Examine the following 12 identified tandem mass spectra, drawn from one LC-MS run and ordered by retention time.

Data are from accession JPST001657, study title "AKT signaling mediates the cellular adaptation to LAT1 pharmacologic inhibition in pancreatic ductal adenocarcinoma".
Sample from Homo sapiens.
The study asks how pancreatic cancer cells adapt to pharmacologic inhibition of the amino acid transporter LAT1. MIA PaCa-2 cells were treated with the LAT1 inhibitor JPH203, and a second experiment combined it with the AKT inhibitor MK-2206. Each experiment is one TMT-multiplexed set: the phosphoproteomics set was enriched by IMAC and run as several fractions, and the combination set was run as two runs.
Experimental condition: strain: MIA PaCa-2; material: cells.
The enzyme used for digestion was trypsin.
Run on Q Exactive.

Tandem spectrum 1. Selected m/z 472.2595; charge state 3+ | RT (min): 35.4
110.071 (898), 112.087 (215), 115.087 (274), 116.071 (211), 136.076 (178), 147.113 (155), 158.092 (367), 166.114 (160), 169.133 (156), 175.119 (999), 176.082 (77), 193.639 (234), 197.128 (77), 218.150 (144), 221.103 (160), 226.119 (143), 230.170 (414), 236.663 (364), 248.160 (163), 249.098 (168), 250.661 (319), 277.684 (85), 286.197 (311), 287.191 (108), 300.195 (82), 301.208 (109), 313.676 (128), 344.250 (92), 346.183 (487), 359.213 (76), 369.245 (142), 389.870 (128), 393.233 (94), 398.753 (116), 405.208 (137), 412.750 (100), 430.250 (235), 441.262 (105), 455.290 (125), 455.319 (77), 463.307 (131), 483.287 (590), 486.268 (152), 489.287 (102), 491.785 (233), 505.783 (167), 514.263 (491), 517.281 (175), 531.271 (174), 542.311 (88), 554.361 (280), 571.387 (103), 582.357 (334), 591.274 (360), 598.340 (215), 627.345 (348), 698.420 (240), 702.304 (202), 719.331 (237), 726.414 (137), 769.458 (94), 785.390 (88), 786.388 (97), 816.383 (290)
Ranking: {"(tmt)-RNVPQGETER": 0.99}
Explained intensity: 38% | Backbone bonds with an ion: 8 of 9 | Species: Homo sapiens
Peak annotations:
* 175.119 = y(1)
* 405.208 = y(3)
* 591.274 = y(5)
* 719.331 = y(6)
* 816.383 = y(7)
* 193.639 = b(1)++
* 250.661 = b(2)++
* 300.195 = b(3)++
* 412.750 = b(5)++
* 441.262 = b(6)++
* 505.783 = b(7)++
* 158.092 = y(1)-NH3
* 702.304 = y(6)-NH3
* 483.287 = b(2)-NH3
* 582.357 = b(3)-NH3
* 571.387 = a(3)
* 112.087 = imm R-NH3
* 230.170 = cleaved tag

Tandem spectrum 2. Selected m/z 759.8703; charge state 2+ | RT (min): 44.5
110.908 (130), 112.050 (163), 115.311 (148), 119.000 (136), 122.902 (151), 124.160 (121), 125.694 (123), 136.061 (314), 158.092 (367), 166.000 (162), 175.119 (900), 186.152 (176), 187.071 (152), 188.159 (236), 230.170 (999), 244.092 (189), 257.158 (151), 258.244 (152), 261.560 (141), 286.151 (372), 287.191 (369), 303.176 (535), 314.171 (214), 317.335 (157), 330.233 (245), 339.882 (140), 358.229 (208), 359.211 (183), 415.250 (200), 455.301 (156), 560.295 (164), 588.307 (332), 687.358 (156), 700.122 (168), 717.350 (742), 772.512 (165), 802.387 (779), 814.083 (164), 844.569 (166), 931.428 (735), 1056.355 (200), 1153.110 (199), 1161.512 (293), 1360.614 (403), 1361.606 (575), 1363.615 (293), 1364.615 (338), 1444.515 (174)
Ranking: {"(tmt)-GAGSGGADEVGEGAR": 0.99}
Explained intensity: 55% | Backbone bonds with an ion: 8 of 14 | Species: Homo sapiens
Peak annotations:
* 175.119 = y(1)
* 303.176 = y(3)
* 588.307 = y(6)
* 717.350 = y(7)
* 1161.512 = y(13)
* 287.191 = b(1)
* 358.229 = b(2)
* 415.250 = b(3)
* 687.358 = b(7)
* 802.387 = b(8)
* 931.428 = b(9)
* 158.092 = y(1)-NH3
* 286.151 = y(3)-NH3
* 330.233 = a(2)
* 187.071 = int AD
* 244.092 = int GAD
* 230.170 = cleaved tag

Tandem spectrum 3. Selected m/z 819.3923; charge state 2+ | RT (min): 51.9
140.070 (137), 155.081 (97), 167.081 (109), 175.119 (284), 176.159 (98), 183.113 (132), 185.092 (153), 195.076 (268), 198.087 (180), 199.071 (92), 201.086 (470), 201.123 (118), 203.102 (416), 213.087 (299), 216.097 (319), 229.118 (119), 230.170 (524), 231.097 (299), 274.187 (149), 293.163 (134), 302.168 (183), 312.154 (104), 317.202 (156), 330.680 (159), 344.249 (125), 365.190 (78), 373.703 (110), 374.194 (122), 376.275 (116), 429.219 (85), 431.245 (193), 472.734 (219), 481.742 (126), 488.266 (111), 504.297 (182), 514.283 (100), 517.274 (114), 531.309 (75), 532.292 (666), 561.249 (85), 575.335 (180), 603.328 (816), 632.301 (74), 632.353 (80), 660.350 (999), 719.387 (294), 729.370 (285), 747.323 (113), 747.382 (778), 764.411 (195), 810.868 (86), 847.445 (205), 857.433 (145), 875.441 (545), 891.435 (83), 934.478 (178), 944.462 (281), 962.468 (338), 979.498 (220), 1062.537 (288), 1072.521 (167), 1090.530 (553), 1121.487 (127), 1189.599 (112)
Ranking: {"(tmt)-SNTAGSQSQVETEA": 0.99}
Explained intensity: 70% | Backbone bonds with an ion: 10 of 13 | Species: Homo sapiens
Peak annotations:
* 317.202 = b(1)
* 431.245 = b(2)
* 532.292 = b(3)
* 603.328 = b(4)
* 660.350 = b(5)
* 747.382 = b(6)
* 875.441 = b(7)
* 962.468 = b(8)
* 1090.530 = b(9)
* 1189.599 = b(10)
* 201.086 = y(2)-H2O
* 514.283 = b(3)-H2O
* 729.370 = b(6)-H2O
* 857.433 = b(7)-H2O
* 944.462 = b(8)-H2O
* 1072.521 = b(9)-H2O
* 504.297 = a(3)
* 575.335 = a(4)
* 632.353 = a(5)
* 719.387 = a(6)
* 847.445 = a(7)
* 934.478 = a(8)
* 1062.537 = a(9)
* 198.087 = int NT-H2O
* 201.123 = int VE-CO
* 203.102 = int ET-CO
* 213.087 = int ET-H2O
* 216.097 = int NT
* 229.118 = int VE
* 231.097 = int ET
* 230.170 = cleaved tag

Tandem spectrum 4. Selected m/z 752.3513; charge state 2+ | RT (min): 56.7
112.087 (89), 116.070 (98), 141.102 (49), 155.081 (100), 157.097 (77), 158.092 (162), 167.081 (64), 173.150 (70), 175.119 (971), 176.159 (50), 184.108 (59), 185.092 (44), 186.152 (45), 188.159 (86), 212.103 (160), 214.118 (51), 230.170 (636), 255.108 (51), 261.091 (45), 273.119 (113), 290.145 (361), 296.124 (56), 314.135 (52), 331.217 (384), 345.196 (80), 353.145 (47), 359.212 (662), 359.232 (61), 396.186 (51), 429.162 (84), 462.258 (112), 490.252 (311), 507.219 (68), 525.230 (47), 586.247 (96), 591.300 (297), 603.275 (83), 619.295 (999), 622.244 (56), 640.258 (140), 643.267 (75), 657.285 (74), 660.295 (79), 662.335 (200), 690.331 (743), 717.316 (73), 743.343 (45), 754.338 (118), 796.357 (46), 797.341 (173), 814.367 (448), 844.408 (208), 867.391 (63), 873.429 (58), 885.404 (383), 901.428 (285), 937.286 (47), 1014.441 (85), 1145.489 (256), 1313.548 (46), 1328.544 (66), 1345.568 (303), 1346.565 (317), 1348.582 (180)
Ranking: {"(tmt)-EMEAPGGPSEDR": 0.99}
Explained intensity: 81% | Backbone bonds with an ion: 9 of 11 | Species: Homo sapiens
Peak annotations:
* 175.119 = y(1)
* 290.145 = y(2)
* 603.275 = y(5)
* 660.295 = y(6)
* 717.316 = y(7)
* 814.367 = y(8)
* 885.404 = y(9)
* 1014.441 = y(10)
* 1145.489 = y(11)
* 359.212 = b(1)
* 490.252 = b(2)
* 619.295 = b(3)
* 690.331 = b(4)
* 844.408 = b(6)
* 901.428 = b(7)
* 158.092 = y(1)-NH3
* 273.119 = y(2)-NH3
* 586.247 = y(5)-NH3
* 643.267 = y(6)-NH3
* 796.357 = y(8)-H2O
* 797.341 = y(8)-NH3
* 867.391 = y(9)-H2O
* 331.217 = a(1)
* 462.258 = a(2)
* 591.300 = a(3)
* 662.335 = a(4)
* 873.429 = a(7)
* 743.343 = p-H2O++
* 155.081 = int PG
* 157.097 = int PS-CO
* 167.081 = int PS-H2O
* 185.092 = int PS
* 212.103 = int PGG
* 261.091 = int ME
* 296.124 = int PSE-H2O
* 314.135 = int PSE
* 396.186 = int PGGPS
* 429.162 = int PSED
* 525.230 = int PGGPSE
* 112.087 = imm R-NH3
* 230.170 = cleaved tag

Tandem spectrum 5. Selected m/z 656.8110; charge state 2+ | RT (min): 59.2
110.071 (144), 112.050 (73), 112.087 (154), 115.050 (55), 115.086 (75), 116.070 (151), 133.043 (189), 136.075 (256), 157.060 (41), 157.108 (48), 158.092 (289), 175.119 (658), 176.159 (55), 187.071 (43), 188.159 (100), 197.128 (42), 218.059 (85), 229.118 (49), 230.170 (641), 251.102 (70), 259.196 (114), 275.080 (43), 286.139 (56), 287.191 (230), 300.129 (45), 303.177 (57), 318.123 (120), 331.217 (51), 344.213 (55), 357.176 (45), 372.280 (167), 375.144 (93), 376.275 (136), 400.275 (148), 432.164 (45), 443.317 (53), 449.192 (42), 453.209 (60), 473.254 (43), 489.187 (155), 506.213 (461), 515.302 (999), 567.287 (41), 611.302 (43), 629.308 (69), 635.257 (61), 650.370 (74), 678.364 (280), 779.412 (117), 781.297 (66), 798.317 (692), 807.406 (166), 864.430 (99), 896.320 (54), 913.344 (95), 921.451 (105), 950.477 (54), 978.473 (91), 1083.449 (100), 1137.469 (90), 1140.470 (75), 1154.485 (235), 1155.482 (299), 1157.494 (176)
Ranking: {"(tmt)-GLDYEGGGC(cam)R": 0.99}
Explained intensity: 74% | Backbone bonds with an ion: 9 of 9 | Species: Homo sapiens
Peak annotations:
* 175.119 = y(1)
* 449.192 = y(4)
* 506.213 = y(5)
* 635.257 = y(6)
* 798.317 = y(7)
* 913.344 = y(8)
* 287.191 = b(1)
* 400.275 = b(2)
* 515.302 = b(3)
* 678.364 = b(4)
* 807.406 = b(5)
* 864.430 = b(6)
* 921.451 = b(7)
* 978.473 = b(8)
* 157.108 = y(1)-H2O
* 158.092 = y(1)-NH3
* 318.123 = y(2)-NH3
* 375.144 = y(3)-NH3
* 432.164 = y(4)-NH3
* 489.187 = y(5)-NH3
* 781.297 = y(7)-NH3
* 896.320 = y(8)-NH3
* 259.196 = a(1)
* 372.280 = a(2)
* 650.370 = a(4)
* 779.412 = a(5)
* 950.477 = a(8)
* 115.050 = int GG
* 187.071 = int EG
* 218.059 = int GC(cam)
* 229.118 = int LD
* 275.080 = int GGC(cam)
* 112.087 = imm R-NH3
* 133.043 = imm C(cam)
* 136.075 = imm Y
* 230.170 = cleaved tag

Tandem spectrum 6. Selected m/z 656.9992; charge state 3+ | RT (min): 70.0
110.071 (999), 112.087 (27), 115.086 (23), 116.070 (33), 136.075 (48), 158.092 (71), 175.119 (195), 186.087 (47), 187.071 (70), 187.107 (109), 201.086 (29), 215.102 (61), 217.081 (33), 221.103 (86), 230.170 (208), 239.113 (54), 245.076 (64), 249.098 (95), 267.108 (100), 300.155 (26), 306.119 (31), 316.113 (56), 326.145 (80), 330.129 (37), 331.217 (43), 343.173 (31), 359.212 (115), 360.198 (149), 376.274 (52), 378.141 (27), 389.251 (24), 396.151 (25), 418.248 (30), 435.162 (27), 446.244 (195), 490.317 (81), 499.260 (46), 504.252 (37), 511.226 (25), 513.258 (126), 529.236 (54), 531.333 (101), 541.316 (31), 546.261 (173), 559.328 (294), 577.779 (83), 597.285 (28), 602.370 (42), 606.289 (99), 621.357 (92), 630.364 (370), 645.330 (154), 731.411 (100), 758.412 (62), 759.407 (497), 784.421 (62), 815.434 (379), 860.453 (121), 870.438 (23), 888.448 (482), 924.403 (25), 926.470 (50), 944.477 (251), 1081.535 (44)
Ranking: {"(tmt)-ESLAEEHEGLVGEGQR": 0.99}
Explained intensity: 85% | Backbone bonds with an ion: 13 of 15 | Species: Homo sapiens
Peak annotations:
* 175.119 = y(1)
* 360.198 = y(3)
* 546.261 = y(5)
* 645.330 = y(6)
* 758.412 = y(7)
* 815.434 = y(8)
* 944.477 = y(9)
* 1081.535 = y(10)
* 359.212 = b(1)
* 446.244 = b(2)
* 559.328 = b(3)
* 630.364 = b(4)
* 759.407 = b(5)
* 888.448 = b(6)
* 513.258 = b(7)++
* 577.779 = b(8)++
* 606.289 = b(9)++
* 158.092 = y(1)-NH3
* 343.173 = y(3)-NH3
* 529.236 = y(5)-NH3
* 926.470 = y(9)-H2O
* 541.316 = b(3)-H2O
* 870.438 = b(6)-H2O
* 504.252 = b(7)-H2O++
* 597.285 = b(9)-H2O++
* 331.217 = a(1)
* 418.248 = a(2)
* 531.333 = a(3)
* 602.370 = a(4)
* 731.411 = a(5)
* 860.453 = a(6)
* 186.087 = int GQ
* 187.071 = int EG
* 201.086 = int AE
* 239.113 = int EH-CO
* 249.098 = int EH-H2O
* 267.108 = int EH
* 300.155 = int EGL
* 330.129 = int AEE
* 378.141 = int EEH-H2O
* 396.151 = int EEH
* 110.071 = imm H
* 112.087 = imm R-NH3
* 230.170 = cleaved tag

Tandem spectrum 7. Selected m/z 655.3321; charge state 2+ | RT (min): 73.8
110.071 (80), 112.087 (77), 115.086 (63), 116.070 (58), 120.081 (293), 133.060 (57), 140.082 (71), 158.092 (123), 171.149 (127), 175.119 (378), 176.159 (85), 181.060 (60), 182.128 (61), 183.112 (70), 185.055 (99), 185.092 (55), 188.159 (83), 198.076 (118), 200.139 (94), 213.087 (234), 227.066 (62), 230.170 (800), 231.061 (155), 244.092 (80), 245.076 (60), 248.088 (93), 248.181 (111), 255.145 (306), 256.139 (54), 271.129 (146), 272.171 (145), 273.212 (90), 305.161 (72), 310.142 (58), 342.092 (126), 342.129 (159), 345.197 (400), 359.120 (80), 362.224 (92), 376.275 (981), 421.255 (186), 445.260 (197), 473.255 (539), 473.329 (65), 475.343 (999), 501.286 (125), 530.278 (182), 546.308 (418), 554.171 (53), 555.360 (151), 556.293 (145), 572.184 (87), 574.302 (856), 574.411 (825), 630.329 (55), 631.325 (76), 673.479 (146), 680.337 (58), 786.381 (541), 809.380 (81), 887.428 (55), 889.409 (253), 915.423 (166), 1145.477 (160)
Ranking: {"(tmt)-GVDESGDVFR": 0.90}
Explained intensity: 20% | Backbone bonds with an ion: 4 of 9 | Species: Homo sapiens
Peak annotations:
* 175.119 = y(1)
* 421.255 = y(3)
* 680.337 = y(6)
* 809.380 = y(7)
* 501.286 = b(3)
* 630.329 = b(4)
* 889.409 = b(7)
* 158.092 = y(1)-NH3
* 305.161 = y(2)-NH3
* 112.087 = imm R-NH3
* 120.081 = imm F
* 230.170 = cleaved tag

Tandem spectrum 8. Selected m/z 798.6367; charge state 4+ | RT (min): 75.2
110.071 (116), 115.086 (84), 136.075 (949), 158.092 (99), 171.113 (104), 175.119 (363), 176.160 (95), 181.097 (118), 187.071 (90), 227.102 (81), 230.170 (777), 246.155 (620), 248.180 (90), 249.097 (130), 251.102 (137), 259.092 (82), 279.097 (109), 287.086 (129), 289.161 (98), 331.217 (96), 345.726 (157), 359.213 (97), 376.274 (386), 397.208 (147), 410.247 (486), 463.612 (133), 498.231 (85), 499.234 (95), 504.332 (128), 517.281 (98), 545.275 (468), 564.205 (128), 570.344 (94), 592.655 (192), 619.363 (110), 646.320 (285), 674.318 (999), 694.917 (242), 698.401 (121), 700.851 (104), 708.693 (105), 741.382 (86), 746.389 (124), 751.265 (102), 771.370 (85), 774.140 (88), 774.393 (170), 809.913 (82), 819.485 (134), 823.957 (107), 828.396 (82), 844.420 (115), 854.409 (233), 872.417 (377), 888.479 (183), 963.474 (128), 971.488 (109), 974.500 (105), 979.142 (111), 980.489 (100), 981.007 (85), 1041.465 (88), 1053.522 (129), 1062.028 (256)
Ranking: {"(tmt)-EGEEPTVYS(ph)DEEEPK(tmt)DESARK(tmt)": 0.90, "(tmt)-EGEEPTVY(ph)SDEEEPK(tmt)DESARK(tmt)": 0.10}
These differ only in where the modification sits.
Explained intensity: 63% | Backbone bonds with an ion: 12 of 20 | Species: Homo sapiens
Peak annotations, taking the likeliest candidate:
* 376.274 = y(1)
* 345.726 = y(4)++
* 819.485 = y(5)
* 410.247 = y(5)++
* 694.917 = y(8)++
* 463.612 = y(8)+++
* 823.957 = y(10)++
* 888.479 = y(11)++
* 592.655 = y(11)+++
* 359.213 = b(1)
* 545.275 = b(3)
* 674.318 = b(4)
* 771.370 = b(5)
* 872.417 = b(6)
* 971.488 = b(7)
* 1062.028 = y(14)-H3PO4++
* 854.409 = b(6)-H2O
* 331.217 = a(1)
* 517.281 = a(3)
* 646.320 = a(4)
* 844.420 = a(6)
* 774.140 = p-H3PO4++++
* 187.071 = int GE
* 227.102 = int EP
* 259.092 = int EE
* 570.344 = int PK(tmt)D
* 136.075 = imm Y
* 230.170 = cleaved tag
* 774.393 = p-H3PO4++++ iso1

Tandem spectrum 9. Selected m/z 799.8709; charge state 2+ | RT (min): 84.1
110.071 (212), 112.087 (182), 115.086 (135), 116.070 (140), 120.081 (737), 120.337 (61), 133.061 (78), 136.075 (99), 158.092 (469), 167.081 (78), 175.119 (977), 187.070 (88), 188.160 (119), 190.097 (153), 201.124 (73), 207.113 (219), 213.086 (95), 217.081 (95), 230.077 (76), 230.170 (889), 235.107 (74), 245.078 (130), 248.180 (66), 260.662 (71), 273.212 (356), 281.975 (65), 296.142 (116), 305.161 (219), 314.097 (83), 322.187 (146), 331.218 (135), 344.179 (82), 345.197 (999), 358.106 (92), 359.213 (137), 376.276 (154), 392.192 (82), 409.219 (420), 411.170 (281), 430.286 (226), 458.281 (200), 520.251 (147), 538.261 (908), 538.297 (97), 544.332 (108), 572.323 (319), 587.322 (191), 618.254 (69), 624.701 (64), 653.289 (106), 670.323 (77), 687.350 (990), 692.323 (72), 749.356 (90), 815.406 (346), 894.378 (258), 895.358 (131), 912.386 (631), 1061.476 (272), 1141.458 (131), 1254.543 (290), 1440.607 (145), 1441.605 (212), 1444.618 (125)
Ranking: {"(tmt)-DINDQMDESFR": 0.99}
Explained intensity: 73% | Backbone bonds with an ion: 10 of 10 | Species: Homo sapiens
Peak annotations:
* 175.119 = y(1)
* 322.187 = y(2)
* 409.219 = y(3)
* 538.261 = y(4)
* 653.289 = y(5)
* 912.386 = y(7)
* 1141.458 = y(9)
* 1254.543 = y(10)
* 345.197 = b(1)
* 458.281 = b(2)
* 572.323 = b(3)
* 687.350 = b(4)
* 815.406 = b(5)
* 1061.476 = b(7)
* 158.092 = y(1)-NH3
* 305.161 = y(2)-NH3
* 392.192 = y(3)-NH3
* 520.251 = y(4)-H2O
* 894.378 = y(7)-H2O
* 895.358 = y(7)-NH3
* 670.323 = b(4)-NH3
* 430.286 = a(2)
* 544.332 = a(3)
* 207.113 = int SF-CO
* 217.081 = int ES
* 230.077 = int ND
* 235.107 = int SF
* 245.078 = int DE
* 112.087 = imm R-NH3
* 120.081 = imm F
* 230.170 = cleaved tag

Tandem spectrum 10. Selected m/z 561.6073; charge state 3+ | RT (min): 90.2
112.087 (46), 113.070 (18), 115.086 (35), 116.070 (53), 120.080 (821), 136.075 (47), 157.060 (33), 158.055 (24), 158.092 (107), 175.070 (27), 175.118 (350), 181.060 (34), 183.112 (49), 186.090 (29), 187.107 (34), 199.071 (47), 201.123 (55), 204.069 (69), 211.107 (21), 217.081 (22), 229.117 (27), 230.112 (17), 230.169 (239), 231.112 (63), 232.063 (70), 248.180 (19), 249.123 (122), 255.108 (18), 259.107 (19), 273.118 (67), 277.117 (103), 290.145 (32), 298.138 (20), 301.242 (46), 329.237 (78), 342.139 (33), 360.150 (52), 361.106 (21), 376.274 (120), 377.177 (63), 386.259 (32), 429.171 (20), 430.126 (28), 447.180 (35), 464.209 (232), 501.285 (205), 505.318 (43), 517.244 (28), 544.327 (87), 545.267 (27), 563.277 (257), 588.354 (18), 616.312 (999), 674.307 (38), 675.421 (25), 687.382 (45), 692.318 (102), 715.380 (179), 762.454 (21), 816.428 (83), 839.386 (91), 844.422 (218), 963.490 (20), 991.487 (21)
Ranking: {"(tmt)-VGDDVEFEVSSDR": 0.99}
Explained intensity: 82% | Backbone bonds with an ion: 12 of 12 | Species: Homo sapiens
Peak annotations:
* 175.118 = y(1)
* 290.145 = y(2)
* 377.177 = y(3)
* 464.209 = y(4)
* 563.277 = y(5)
* 692.318 = y(6)
* 839.386 = y(7)
* 329.237 = b(1)
* 386.259 = b(2)
* 501.285 = b(3)
* 616.312 = b(4)
* 715.380 = b(5)
* 844.422 = b(6)
* 991.487 = b(7)
* 158.092 = y(1)-NH3
* 273.118 = y(2)-NH3
* 360.150 = y(3)-NH3
* 447.180 = y(4)-NH3
* 545.267 = y(5)-H2O
* 674.307 = y(6)-H2O
* 301.242 = a(1)
* 687.382 = a(5)
* 816.428 = a(6)
* 963.490 = a(7)
* 157.060 = int SS-H2O
* 175.070 = int SS
* 187.107 = int VS
* 201.123 = int VE-CO
* 211.107 = int VE-H2O
* 229.117 = int VE
* 249.123 = int EF-CO
* 259.107 = int EF-H2O
* 277.117 = int EF
* 112.087 = imm R-NH3
* 120.080 = imm F
* 230.169 = cleaved tag

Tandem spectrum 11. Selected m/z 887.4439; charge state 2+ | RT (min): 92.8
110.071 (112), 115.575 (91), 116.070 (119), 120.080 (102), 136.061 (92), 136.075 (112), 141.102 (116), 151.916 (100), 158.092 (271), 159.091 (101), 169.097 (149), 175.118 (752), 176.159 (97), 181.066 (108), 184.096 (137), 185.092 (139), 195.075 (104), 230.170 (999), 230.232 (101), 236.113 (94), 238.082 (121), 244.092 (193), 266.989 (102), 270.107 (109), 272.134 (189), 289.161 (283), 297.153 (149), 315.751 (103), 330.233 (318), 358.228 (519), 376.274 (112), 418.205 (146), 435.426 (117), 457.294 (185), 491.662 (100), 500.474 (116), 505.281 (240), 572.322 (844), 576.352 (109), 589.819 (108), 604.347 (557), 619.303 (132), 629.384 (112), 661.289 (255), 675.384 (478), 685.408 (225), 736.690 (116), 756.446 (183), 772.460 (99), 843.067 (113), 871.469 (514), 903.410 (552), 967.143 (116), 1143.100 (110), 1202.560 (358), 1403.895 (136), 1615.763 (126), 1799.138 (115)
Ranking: {"(tmt)-QVDIADIENEENR": 0.99}
Explained intensity: 55% | Backbone bonds with an ion: 10 of 12 | Species: Homo sapiens
Peak annotations:
* 175.118 = y(1)
* 289.161 = y(2)
* 418.205 = y(3)
* 661.289 = y(5)
* 903.410 = y(7)
* 1202.560 = y(10)
* 358.228 = b(1)
* 457.294 = b(2)
* 572.322 = b(3)
* 685.408 = b(4)
* 756.446 = b(5)
* 871.469 = b(6)
* 158.092 = y(1)-NH3
* 272.134 = y(2)-NH3
* 330.233 = a(1)
* 244.092 = int EN
* 230.170 = cleaved tag

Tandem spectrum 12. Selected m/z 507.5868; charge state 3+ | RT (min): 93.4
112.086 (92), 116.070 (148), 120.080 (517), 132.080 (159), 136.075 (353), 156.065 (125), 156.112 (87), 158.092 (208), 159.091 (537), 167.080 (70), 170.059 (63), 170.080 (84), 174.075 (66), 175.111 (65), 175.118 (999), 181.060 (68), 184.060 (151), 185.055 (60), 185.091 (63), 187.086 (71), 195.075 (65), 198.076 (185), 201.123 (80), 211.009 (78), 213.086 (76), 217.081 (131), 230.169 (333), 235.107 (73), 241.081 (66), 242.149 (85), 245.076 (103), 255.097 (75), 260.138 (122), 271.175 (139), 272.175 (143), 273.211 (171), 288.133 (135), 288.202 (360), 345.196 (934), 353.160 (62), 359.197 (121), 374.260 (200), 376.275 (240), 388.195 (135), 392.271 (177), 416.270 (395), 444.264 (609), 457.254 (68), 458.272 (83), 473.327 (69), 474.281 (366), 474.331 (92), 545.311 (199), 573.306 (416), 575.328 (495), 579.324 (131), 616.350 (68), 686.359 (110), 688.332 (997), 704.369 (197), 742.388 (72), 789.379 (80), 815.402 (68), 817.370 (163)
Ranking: {"(tmt)-DVEDEETWIR": 0.99}
Explained intensity: 64% | Backbone bonds with an ion: 9 of 9 | Species: Homo sapiens
Peak annotations:
* 175.118 = y(1)
* 288.202 = y(2)
* 474.281 = y(3)
* 575.328 = y(4)
* 704.369 = y(5)
* 345.196 = b(1)
* 444.264 = b(2)
* 573.306 = b(3)
* 688.332 = b(4)
* 817.370 = b(5)
* 158.092 = y(1)-NH3
* 271.175 = y(2)-NH3
* 457.254 = y(3)-NH3
* 686.359 = y(5)-H2O
* 815.402 = y(6)-H2O
* 416.270 = a(2)
* 545.311 = a(3)
* 789.379 = a(5)
* 217.081 = int ED-CO
* 245.076 = int ED
* 260.138 = int TW-CO
* 288.133 = int TW
* 112.086 = imm R-NH3
* 159.091 = imm W
* 230.169 = cleaved tag